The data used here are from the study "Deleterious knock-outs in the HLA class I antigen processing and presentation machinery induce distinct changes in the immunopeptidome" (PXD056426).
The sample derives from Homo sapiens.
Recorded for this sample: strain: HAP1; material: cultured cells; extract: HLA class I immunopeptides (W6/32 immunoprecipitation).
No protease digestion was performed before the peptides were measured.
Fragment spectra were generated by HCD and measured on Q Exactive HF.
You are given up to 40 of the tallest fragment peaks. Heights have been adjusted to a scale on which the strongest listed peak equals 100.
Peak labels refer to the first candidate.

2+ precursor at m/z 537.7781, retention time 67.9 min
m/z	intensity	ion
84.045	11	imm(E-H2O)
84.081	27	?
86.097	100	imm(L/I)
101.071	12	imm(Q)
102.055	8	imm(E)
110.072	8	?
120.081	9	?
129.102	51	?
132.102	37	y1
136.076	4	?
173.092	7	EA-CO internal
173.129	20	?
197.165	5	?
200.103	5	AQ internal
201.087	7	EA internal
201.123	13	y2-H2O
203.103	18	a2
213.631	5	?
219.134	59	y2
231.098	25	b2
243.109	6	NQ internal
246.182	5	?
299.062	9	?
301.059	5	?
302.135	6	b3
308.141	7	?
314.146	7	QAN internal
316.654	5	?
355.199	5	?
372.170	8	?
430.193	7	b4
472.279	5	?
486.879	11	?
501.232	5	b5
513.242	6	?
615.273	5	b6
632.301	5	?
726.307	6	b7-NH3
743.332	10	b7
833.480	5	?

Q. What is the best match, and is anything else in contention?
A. TEAQANQISL (confidence 0.99)

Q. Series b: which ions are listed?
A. b2, b3, b4, b5, b6 and b7.

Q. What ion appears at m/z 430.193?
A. m/z 430.193: b4, the first 4 residues (TEAQ), charge 1+.

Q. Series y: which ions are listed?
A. y1 and y2.

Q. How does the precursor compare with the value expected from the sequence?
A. Compared with the calculated m/z (537.7749), the error amounts to +5.9 ppm.